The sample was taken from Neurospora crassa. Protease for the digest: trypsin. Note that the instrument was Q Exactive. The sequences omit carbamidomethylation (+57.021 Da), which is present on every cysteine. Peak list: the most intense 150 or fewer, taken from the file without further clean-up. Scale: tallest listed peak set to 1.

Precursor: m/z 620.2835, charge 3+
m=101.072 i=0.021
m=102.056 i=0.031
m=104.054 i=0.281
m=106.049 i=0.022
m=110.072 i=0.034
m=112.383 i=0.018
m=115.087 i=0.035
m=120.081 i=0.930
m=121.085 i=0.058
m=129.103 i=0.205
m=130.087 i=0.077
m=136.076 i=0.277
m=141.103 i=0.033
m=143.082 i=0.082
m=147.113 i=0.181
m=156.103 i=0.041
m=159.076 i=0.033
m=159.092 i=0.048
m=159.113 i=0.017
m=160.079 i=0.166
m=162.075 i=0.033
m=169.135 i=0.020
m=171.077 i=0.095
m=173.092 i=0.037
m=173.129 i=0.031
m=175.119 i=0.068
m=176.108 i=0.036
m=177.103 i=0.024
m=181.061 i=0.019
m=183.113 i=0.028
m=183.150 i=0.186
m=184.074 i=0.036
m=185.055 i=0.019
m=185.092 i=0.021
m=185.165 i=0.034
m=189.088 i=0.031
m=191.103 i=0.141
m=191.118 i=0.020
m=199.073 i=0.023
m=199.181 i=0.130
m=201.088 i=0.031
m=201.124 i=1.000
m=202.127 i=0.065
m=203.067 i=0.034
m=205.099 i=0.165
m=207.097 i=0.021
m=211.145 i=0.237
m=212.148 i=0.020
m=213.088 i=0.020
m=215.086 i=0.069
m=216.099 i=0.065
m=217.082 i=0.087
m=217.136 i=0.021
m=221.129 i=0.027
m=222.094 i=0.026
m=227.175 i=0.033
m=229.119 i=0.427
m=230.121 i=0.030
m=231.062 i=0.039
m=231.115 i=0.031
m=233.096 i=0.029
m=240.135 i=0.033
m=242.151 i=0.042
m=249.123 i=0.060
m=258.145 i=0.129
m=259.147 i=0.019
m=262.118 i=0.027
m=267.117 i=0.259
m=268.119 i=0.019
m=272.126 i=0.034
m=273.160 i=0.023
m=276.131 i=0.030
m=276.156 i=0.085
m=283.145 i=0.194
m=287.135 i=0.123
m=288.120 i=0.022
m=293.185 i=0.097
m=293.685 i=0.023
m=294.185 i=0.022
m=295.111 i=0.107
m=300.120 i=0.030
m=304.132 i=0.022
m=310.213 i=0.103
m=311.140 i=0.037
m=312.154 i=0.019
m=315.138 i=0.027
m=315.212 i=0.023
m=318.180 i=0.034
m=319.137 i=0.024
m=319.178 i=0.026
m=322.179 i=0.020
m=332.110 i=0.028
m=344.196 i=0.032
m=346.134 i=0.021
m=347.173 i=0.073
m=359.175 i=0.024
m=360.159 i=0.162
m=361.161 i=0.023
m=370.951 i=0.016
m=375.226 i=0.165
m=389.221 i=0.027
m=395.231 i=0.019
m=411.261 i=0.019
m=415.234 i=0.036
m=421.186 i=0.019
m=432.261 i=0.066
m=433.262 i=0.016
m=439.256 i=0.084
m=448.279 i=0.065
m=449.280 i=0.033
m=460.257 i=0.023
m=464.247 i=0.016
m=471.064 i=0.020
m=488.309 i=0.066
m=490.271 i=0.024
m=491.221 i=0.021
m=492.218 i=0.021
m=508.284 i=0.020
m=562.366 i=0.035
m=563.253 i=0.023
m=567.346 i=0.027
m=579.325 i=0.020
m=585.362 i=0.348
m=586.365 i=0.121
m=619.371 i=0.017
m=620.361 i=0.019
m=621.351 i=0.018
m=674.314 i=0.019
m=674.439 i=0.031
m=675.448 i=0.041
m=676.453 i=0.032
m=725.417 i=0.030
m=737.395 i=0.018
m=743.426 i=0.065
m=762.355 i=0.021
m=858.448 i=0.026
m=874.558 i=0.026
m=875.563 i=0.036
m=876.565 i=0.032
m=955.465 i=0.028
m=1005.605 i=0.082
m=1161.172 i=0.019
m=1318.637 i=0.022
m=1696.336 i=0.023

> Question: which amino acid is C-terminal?
Lysine, K.

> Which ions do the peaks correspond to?
102.056: imm(E), 104.054: imm(M), 120.081: imm(F), 121.085: imm(F) isotope, 129.103: y1-18, 130.087: y1-17, 136.076: imm(Y), 147.113: y1, 159.076: GT internal, 183.150: PL-28 internal, 189.088: TD-28 internal, 199.073: TD-18 internal, 201.124: a2, 202.127: a2 isotope, 203.067: DD-28 internal, 211.145: PL internal, 212.148: PL internal isotope, 217.082: TD internal, 221.129: FT-28 internal, 229.119: b2, 230.121: b2 isotope, 231.062: DD internal, 231.115: FT-18 internal, 249.123: FT internal, 258.145: y2-18, 259.147: y2-18 isotope, 267.117: MY-28 internal, 268.119: MY-28 internal isotope, 276.156: y2, 283.145: YF-28 internal, 293.185: y5^2, 293.685: y5^2 isotope, 295.111: MY internal, 310.213: PLV internal, 311.140: YF internal, 332.110: TDD internal, 360.159: b3, 361.161: b3 isotope, 375.226: y3, 411.261: TPLV internal, 439.256: PLVE internal, 488.309: y4, 567.346: y5-18, 585.362: y5, 586.365: y5 isotope, 725.417: y7-18, 743.426: y7

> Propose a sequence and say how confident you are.
DIMYFTDDDGTPLVEK
Probability: 99%

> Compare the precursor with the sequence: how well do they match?
The calculated m/z comes out at 620.2854, for an error of -3.0 ppm.

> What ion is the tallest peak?
m/z 201.124 = a2; the first 2 residues (DI), charge 1+, minus CO.

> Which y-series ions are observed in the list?
y1, y2, y3, y4, y5 and y7.